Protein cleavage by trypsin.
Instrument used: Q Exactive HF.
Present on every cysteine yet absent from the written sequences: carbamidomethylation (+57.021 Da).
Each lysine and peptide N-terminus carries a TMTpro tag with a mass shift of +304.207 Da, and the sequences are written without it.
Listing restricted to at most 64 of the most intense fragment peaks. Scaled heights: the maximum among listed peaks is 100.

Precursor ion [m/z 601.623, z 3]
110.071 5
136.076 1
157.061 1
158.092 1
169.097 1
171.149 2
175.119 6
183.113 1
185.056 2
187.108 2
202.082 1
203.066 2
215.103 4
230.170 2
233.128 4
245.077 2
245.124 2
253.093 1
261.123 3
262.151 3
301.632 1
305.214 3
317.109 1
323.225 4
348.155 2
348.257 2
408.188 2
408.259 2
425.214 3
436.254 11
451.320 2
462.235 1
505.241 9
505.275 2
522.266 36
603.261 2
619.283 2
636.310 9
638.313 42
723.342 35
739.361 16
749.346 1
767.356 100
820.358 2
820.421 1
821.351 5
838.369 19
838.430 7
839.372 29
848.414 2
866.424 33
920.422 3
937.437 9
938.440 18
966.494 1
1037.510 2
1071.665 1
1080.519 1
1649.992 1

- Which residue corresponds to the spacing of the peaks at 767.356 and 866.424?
  Delta = 99.068; match: valine (V) (residue mass 99.068).

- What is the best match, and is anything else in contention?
  MSDEVVDSNPYSR
Conf.: 99%
Alternative assignments: none

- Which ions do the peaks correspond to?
  175.119	y1
262.151	y2
425.214	y3
522.266	y4
636.310	y5
723.342	y6
838.369	y7
937.437	y8
436.254	b1
638.313	b3
767.356	b4
866.424	b5
1080.519	b7
158.092	y1-NH3
245.124	y2-NH3
408.188	y3-NH3
505.241	y4-NH3
619.283	y5-NH3
820.358	y7-H2O
505.275	b2-H2O
749.346	b4-H2O
848.414	b5-H2O
408.259	a1
739.361	a4
838.430	a5
185.056	SD-H2O internal
187.108	VD-CO internal
202.082	SN internal
203.066	SD internal
215.103	VD internal
233.128	PY-CO internal
245.077	DE internal
261.123	PY internal
317.109	DSN internal
348.155	PYS internal
136.076	imm Y
305.214	whole tag